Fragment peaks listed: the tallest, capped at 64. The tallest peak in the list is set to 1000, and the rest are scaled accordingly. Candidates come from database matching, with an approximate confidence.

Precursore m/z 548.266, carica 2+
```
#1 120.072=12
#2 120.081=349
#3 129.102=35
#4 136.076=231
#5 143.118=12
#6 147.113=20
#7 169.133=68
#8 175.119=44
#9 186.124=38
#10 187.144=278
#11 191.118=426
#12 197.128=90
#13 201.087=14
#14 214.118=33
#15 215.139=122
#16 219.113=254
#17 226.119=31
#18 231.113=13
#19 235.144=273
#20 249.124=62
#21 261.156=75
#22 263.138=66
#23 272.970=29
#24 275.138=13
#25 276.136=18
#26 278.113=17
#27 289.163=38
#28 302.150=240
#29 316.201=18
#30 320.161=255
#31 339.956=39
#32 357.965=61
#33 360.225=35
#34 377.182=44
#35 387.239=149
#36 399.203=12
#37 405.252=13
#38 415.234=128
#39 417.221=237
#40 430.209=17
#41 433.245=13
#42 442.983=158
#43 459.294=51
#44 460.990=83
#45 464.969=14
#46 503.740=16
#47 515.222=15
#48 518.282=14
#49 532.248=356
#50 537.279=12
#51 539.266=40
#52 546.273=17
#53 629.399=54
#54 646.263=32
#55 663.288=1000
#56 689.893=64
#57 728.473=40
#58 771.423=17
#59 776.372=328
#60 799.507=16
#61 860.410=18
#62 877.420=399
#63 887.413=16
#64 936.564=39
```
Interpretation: AFTIMDQNR - uncertain, 50% / AFTLMDQNR - uncertain, 50%
Mass alone cannot separate the I and L versions.
Fragment matches, assuming the first: 120.081 (imm. F) | 175.119 (y_1) | 187.144 (int. TI-28) | 191.118 (a_2) | 197.128 (int. TI-18) | 215.139 (int. TI) | 219.113 (b_2) | 231.113 (int. FT-18) | 249.124 (int. FT) | 289.163 (y_2) | 302.150 (b_3-18) | 320.161 (b_3) | 405.252 (a_4) | 415.234 (b_4-18) | 417.221 (y_3) | 430.209 (y_7-18^2+) | 433.245 (b_4) | 503.740 (y_8-18^2+) | 515.222 (y_4-17) | 532.248 (y_4) | 539.266 (precursor-18^2+) | 546.273 (b_5-18) | 646.263 (y_5-17) | 663.288 (y_5) | 776.372 (y_6) | 877.420 (y_7)

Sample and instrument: Origin (species): Homo sapiens. Fragmentation technique: HCD.